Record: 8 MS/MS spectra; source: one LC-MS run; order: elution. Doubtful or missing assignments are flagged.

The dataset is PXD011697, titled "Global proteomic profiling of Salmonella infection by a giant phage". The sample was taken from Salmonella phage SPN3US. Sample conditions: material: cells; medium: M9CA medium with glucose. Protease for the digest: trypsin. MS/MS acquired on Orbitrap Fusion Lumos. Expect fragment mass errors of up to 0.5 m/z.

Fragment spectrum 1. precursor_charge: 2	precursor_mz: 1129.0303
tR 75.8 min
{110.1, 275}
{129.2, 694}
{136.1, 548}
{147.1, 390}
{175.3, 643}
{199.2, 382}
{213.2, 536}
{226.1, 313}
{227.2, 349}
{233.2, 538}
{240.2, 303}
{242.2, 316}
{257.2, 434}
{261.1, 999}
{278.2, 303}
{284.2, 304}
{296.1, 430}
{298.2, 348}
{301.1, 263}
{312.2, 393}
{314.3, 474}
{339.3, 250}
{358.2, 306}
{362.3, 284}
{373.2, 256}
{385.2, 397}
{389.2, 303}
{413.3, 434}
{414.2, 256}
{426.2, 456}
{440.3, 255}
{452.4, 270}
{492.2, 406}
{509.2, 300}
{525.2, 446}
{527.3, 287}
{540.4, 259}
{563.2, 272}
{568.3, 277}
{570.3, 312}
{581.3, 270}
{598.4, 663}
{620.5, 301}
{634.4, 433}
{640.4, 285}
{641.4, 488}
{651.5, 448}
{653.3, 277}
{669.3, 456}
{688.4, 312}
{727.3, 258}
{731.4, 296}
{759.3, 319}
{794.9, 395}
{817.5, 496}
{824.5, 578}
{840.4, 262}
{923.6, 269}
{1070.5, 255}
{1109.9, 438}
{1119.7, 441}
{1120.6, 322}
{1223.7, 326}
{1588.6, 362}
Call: TPDVNAAPGYSNFVGFE(+14.02)TNSR
Confidence: 80%
Peak labels: 175.3 y1 +R, 620.5 y5, 824.5 y7 +GF, 923.6 y8 +V, 1070.5 y9 +F, 794.9 y14++, 199.2 b2 +TP, 314.3 b3 +D, 413.3 b4 +V, 527.3 b5 +N, 598.4 b6 +A, 669.3 b7 +A, 296.1 b3-H2O, 509.2 b5-H2O, 581.3 b6-NH3, 570.3 a6, 641.4 a7, 136.1 Y immonium

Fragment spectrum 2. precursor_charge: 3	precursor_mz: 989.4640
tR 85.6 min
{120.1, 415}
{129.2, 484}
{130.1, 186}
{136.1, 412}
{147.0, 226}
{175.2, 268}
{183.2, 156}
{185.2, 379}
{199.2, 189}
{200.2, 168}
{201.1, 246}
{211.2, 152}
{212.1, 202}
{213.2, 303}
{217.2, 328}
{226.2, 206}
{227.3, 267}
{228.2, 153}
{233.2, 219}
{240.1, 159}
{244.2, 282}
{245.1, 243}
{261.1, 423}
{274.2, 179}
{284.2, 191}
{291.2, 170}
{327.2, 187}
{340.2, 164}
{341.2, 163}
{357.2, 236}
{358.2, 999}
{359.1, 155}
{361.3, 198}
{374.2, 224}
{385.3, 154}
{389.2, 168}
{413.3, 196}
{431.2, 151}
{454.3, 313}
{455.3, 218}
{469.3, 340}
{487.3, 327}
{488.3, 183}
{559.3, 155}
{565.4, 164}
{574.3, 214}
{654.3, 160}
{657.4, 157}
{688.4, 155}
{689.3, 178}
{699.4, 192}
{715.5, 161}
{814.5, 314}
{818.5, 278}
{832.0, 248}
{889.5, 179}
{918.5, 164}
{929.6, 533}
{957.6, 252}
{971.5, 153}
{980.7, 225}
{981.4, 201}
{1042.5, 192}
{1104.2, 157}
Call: FPEGTSEEQVDKTVDDFIN(+0.98)DVIEPNK
Confidence: 98%
Theoretical neutral mass: 2965.3717 Da
Explained intensity: 40%
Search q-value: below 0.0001
Peak labels: 147.0 y1 +K, 261.1 y2 +N, 358.2 y3 +P, 487.3 y4 +E, 699.4 y6 +VI, 814.5 y7 +D, 929.6 y8 +N(+0.98), 1042.5 y9 +I, 981.4 y17++, 374.2 b3 +FPE, 431.2 b4 +G, 832.0 b15++, 889.5 b16++ +D, 129.2 y1-H2O, 340.2 y3-H2O, 413.3 b4-H2O, 217.2 a2, 244.2 y4++ or y2-NH3, 120.1 F immonium, 359.1 y3 M+1

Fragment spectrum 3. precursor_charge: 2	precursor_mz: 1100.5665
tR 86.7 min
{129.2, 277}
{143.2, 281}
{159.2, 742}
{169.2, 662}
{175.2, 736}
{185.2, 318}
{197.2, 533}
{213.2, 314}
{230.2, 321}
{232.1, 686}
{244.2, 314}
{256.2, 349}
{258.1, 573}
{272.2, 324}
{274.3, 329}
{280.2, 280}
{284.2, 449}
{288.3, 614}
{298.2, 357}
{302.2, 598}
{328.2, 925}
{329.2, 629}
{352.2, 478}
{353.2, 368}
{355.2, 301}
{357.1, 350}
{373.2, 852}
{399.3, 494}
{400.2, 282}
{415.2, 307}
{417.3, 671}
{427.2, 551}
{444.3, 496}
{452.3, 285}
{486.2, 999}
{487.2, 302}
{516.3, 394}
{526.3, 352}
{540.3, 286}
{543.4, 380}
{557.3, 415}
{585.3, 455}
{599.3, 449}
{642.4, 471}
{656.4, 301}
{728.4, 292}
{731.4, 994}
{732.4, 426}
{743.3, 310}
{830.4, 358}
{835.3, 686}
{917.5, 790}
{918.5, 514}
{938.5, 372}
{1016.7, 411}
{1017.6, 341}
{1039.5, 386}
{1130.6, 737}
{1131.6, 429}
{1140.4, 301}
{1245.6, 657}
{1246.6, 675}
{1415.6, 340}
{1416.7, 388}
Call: VLDWAAEGLNN(+0.98)VSVSQVELR
Confidence: 45%
Other possibilities: VLDWAAEGLN(+0.98)NVSVSQVELR (prob. 45%)
Peak labels, taking the likeliest candidate: 175.2 y1 +R, 288.3 y2 +L, 417.3 y3 +E, 516.3 y4 +V, 731.4 y6 +SQ, 830.4 y7 +V, 917.5 y8 +S, 1016.7 y9 +V, 1245.6 y11 +NN(+0.98), 1415.6 y13 +GL, 213.2 b2 +VL, 328.2 b3 +D, 585.3 b5 +WA, 656.4 b6 +A, 185.2 a2, 159.2 W immonium, 732.4 y6 M+1, 918.5 y8 M+1

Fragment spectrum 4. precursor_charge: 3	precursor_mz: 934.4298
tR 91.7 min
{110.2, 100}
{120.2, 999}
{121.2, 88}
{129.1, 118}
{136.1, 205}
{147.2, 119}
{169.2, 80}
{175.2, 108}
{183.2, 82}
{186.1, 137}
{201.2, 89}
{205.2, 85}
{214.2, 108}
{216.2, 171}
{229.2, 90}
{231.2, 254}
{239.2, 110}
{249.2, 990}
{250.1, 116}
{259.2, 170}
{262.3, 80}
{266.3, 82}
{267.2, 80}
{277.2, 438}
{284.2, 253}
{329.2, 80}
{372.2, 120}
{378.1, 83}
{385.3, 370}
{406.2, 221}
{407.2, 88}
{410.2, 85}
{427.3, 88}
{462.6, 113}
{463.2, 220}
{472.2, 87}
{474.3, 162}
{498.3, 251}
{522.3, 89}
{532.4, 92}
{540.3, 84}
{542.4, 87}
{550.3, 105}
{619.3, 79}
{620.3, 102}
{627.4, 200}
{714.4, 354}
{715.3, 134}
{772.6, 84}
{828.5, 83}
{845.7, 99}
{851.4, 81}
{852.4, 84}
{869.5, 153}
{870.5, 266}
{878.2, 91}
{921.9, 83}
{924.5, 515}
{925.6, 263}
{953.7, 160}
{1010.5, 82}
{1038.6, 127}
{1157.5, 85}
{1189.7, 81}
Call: EFFGSSQLSQFM(+15.99)DQN(+0.98)NPLSEITHK
Confidence: 50%
Other possibilities: EFFGSSQLSQFM(+15.99)DQ(+0.98)NNPLSEITHK (prob. 25%); EFFGSSQLSQ(+0.98)FM(+15.99)DQNNPLSEITHK (prob. 10%); EFFGSSQLSQFM(+15.99)DQNN(+0.98)PLSEITHK (prob. 5%)
Peak labels, taking the likeliest candidate: 147.2 y1 +K, 284.2 y2 +H, 385.3 y3 +T, 498.3 y4 +I, 627.4 y5 +E, 714.4 y6 +S, 924.5 y8 +PL, 1038.6 y9 +N, 772.6 y13++, 953.7 y16++ +SQF, 1189.7 y21++, 277.2 b2 +EF, 129.1 y1-H2O, 259.2 b2-H2O, 463.2 b4-H2O, 550.3 b5-H2O, 249.2 a2, 110.2 H immonium, 120.2 F immonium, 715.3 y6 M+1, 925.6 y8 M+1

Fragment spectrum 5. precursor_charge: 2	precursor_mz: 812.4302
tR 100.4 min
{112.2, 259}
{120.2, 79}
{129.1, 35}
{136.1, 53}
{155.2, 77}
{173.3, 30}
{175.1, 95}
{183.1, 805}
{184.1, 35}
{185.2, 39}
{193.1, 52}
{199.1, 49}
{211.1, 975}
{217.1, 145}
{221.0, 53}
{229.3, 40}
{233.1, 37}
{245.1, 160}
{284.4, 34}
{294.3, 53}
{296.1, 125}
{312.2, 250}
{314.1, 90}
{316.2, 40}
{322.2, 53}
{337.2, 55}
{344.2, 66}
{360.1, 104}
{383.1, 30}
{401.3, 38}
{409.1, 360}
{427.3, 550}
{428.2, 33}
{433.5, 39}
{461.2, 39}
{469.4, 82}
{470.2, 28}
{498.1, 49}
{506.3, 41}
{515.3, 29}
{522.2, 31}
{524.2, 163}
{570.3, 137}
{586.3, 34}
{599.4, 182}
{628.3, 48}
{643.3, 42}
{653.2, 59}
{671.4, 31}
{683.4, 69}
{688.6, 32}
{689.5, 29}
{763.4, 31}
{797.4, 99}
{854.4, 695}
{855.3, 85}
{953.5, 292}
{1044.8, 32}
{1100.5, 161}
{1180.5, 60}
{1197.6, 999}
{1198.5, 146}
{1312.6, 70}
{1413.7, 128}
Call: (+26.02)-IATDPFVGNLTFFR
Confidence: 90%
Theoretical neutral mass: 1622.8457 Da
Explained intensity: 80%
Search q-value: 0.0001
Peak labels: 175.1 y1 +R, 322.2 y2 +F, 469.4 y3 +F, 570.3 y4 +T, 683.4 y5 +L, 797.4 y6 +N, 854.4 y7 +G, 953.5 y8 +V, 1100.5 y9 +F, 1197.6 y10 +P, 599.4 y10++, 1312.6 y11 +D, 1413.7 y12 +T, 211.1 b2 +(+26.02)-IA, 312.2 b3 +T, 427.3 b4 +D, 524.2 b5 +P, 671.4 b6 +F, 1180.5 y10-NH3, 193.1 b2-H2O, 409.1 b4-H2O, 506.3 b5-H2O, 653.2 b6-H2O, 112.2 a1, 183.1 a2, 643.3 a6, 120.2 F immonium, 428.2 b4 M+1, 470.2 y3 M+1, 855.3 y7 M+1, 1198.5 y10 M+1

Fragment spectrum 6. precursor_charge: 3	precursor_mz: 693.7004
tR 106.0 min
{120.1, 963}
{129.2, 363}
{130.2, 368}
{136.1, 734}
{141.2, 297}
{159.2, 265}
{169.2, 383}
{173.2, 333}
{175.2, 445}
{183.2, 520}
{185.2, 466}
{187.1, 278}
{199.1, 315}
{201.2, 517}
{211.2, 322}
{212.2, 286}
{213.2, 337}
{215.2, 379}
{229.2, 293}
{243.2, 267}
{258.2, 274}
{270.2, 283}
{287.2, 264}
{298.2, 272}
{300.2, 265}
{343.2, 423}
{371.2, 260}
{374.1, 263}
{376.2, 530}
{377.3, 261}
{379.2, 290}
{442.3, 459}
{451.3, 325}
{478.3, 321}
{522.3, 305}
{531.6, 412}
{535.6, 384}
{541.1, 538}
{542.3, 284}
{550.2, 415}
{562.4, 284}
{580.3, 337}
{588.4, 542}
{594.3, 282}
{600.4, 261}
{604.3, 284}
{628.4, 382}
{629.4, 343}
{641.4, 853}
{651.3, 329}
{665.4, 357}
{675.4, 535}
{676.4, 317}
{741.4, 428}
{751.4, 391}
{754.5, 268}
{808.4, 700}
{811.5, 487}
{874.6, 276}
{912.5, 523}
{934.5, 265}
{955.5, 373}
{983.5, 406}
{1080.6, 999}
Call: SGIPNMVWLPATGIYVGFR with an M+1 precursor
Confidence: 99%
Theoretical neutral mass: 2077.0819 Da
Explained intensity: 32%
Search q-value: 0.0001
Peak labels: 175.2 y1 +R, 379.2 y3 +GF, 478.3 y4 +V, 641.4 y5 +Y, 754.5 y6 +I, 811.5 y7 +G, 912.5 y8 +T, 983.5 y9 +A, 1080.6 y10 +P, 541.1 y10++, 258.2 b3 +SGI, 600.4 b6 +PNM, 451.3 b5-H2O, 120.1 F immonium, 136.1 Y immonium, 159.2 W immonium

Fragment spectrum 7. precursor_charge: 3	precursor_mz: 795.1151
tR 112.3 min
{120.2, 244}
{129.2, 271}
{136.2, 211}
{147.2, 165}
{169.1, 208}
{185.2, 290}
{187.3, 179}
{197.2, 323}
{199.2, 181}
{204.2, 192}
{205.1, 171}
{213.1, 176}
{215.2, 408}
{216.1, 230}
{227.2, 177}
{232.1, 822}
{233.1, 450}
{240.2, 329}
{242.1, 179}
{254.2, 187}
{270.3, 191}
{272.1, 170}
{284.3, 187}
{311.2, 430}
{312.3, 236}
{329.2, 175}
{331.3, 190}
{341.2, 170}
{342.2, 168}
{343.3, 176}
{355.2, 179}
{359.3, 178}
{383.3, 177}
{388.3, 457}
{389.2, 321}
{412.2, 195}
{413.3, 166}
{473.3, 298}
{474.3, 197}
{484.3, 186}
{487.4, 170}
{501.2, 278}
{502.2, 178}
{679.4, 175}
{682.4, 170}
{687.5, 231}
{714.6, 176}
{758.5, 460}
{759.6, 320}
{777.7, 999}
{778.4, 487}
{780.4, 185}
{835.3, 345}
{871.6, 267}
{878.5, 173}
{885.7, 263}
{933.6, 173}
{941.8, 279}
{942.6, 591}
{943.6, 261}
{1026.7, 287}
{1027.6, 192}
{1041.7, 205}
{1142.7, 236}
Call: AC(+57.02)VGIITN(+0.98)PVNTTVAIAAEVLKK
Confidence: 65%
Other possibilities: AC(+57.02)VGIITNPVN(+0.98)TTVAIAAEVLKK (prob. 20%); AC(+57.02)VGIITNPVNTTVAIAAEVLKK with an M+1 precursor (prob. 5%)
Peak labels, taking the likeliest candidate: 147.2 y1 +K, 487.4 y4 +VLK, 687.5 y6 +AE, 758.5 y7 +A, 871.6 y8 +I, 942.6 y9 +A, 1041.7 y10 +V, 1142.7 y11 +T, 679.4 y13++ +NT, 777.7 y15++ +PV, 835.3 y16++ +N(+0.98), 885.7 y17++ +T, 232.1 b2 +AC(+57.02), 331.3 b3 +V, 501.2 b5 +GI, 129.2 y1-H2O, 204.2 a2, 473.3 a5, 388.3 y3 or b4, 943.6 y9 M+1

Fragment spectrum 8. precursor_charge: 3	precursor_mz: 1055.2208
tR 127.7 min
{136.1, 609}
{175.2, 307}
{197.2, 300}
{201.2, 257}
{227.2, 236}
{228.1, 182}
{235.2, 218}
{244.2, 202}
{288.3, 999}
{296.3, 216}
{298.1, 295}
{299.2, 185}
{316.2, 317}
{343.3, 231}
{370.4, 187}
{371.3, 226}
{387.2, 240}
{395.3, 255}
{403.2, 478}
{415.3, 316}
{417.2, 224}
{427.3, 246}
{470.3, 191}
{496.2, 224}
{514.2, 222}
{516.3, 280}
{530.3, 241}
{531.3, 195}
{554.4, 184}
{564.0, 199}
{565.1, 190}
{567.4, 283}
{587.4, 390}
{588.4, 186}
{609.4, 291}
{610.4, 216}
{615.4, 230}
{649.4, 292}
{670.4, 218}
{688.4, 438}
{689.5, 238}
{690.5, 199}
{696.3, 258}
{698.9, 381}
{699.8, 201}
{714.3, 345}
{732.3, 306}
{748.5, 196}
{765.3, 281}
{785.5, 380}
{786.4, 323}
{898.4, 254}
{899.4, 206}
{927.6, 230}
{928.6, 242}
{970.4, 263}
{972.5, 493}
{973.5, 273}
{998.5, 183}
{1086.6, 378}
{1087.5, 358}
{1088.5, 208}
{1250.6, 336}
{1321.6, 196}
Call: LSDVDTTPVVVNGVVYALAYN(+0.98)GNLTALDLR
Confidence: 95%
Theoretical neutral mass: 3162.6449 Da
Explained intensity: 51%
Peak labels: 175.2 y1 +R, 288.3 y2 +L, 403.2 y3 +D, 516.3 y4 +L, 587.4 y5 +A, 688.4 y6 +T, 972.5 y9 +GNL, 1250.6 y11 +YN(+0.98), 1321.6 y12 +A, 201.2 b2 +LS, 316.2 b3 +D, 415.3 b4 +V, 530.3 b5 +D, 732.3 b7 +TT, 928.6 b9 +PV, 564.0 b11++ +VV, 649.4 b13++ +NG, 698.9 b14++ +V, 748.5 b15++ +V, 670.4 y6-H2O, 298.1 b3-H2O, 714.3 b7-H2O, 387.2 a4, 136.1 Y immonium, 588.4 y5 M+1, 689.5 y6 M+1, 973.5 y9 M+1